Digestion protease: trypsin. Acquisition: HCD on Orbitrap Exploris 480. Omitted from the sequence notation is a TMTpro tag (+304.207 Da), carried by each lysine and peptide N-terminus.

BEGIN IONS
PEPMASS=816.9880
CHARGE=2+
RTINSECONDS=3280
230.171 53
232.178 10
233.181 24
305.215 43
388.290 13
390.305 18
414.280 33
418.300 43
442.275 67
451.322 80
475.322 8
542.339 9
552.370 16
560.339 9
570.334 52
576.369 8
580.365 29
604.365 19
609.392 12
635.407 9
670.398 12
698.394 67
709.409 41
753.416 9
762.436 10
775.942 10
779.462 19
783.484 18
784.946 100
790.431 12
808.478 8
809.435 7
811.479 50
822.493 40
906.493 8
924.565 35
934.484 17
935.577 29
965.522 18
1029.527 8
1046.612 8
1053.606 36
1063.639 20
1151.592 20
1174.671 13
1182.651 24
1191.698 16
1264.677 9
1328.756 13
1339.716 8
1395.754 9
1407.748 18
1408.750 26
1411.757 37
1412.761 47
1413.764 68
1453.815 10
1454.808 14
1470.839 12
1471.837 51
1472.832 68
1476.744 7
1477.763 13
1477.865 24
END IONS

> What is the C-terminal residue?
K = lysine.

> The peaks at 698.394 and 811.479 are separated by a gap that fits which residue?
The observed gap, 113.085, agrees with the residue mass of leucine or isoleucine (L/I), 113.084.

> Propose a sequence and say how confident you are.
HQQLLEEK
ID confidence: near certain
Lower-ranked matches: nothing close

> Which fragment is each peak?
451.322 (y1) | 698.394 (b3) | 442.275 (b1) | 570.334 (b2) | 811.479 (b4) | 305.215 (tag ion) | 709.409 (y3) | 822.493 (y4) | 1053.606 (b6) | 924.565 (b5) | 414.280 (a1) | 935.577 (y5) | 580.365 (y2) | 1182.651 (b7) | 1063.639 (y6) | 783.484 (a4) | 1191.698 (y7) | 1174.671 (y7-NH3) | 670.398 (a3) | 542.339 (a2) | 808.478 (precursor-NH3²⁺) | 1046.612 (y6-NH3)
Likely co-fragmented peptide: LGEGEGSM[+15.9949]TK/2 at m/z 816.94, with 475.322 (b2) | 552.370 (y2) | 604.365 (b3) | 790.431 (b5) | 934.484 (b7) | 1029.527 (y7)